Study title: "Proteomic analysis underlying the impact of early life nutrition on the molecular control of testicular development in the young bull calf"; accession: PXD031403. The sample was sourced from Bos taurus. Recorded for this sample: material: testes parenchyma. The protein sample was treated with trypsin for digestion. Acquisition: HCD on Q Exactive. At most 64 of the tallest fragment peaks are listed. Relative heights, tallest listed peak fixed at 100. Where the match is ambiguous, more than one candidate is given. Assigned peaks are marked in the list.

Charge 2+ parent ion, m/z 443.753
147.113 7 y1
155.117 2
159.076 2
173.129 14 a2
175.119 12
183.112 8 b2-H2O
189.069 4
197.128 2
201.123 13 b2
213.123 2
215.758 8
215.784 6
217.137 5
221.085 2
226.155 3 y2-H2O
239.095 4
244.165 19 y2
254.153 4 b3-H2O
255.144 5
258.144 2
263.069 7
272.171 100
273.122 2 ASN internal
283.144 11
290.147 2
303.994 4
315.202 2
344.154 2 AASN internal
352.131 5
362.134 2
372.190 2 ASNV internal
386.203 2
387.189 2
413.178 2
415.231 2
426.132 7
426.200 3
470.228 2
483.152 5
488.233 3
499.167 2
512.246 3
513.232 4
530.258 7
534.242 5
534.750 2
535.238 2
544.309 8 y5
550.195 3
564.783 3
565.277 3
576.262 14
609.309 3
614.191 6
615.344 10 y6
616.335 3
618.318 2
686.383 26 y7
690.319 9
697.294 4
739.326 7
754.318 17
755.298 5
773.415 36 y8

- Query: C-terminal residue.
  Lysine, symbol K.

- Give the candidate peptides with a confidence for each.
  ISAASNVPK
P(correct): 0.99
Other possibilities: nothing close
Probably mixed in: MGYM(ox)DPR, charge 2, m/z 443.18; its peaks: y1 175.119, b2 189.069, y2 272.171, b3 352.131, b4 499.167, b5 614.191, y5 697.294, y6 754.318